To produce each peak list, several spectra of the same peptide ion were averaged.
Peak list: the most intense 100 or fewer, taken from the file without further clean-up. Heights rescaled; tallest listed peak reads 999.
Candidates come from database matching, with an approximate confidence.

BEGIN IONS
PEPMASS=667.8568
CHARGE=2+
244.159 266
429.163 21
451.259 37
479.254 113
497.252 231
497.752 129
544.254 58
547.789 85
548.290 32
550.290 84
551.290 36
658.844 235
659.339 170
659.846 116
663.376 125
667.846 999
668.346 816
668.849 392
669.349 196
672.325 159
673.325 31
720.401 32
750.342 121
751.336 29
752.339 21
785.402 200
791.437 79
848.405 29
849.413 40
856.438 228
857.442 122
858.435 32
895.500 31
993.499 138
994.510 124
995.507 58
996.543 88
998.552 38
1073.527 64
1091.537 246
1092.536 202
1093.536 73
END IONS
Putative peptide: ELVHAIGANADPK
Match confidence: secure
Alternative assignments: -
Elemental formula: C58H95N17O19
Theoretical neutral mass: 1333.6990 Da
Share of listed intensity explained: 92%
Residues the ladder does not order: E1-V3, N9-D11, P12-K13
Fragment annotation: 244.159 y2, 451.259 a4, 479.254 b4, 497.252 y10^2, 497.752 y10^2 isotope, 544.254 y5, 550.290 b5, 551.290 b5 isotope, 658.844 p-H2O^2, 659.339 p-H2O^2 isotope, 659.846 p-H2O^2 2nd isotope, 663.376 b6, 667.846 p^2, 668.346 p^2 isotope, 668.849 p^2 2nd isotope, 669.349 p^2 3rd isotope, 672.325 y7, 673.325 y7 isotope, 720.401 b7, 785.402 y8, 791.437 b8, 856.438 y9, 857.442 y9 isotope, 858.435 y9 2nd isotope, 993.499 y10, 994.510 y10 isotope, 995.507 y10 2nd isotope, 1073.527 b11-H2O, 1091.537 b11, 1092.536 b11 isotope, 1093.536 b11 2nd isotope

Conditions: Sample source (organism): Zea mays. Fragment ions were generated by CID.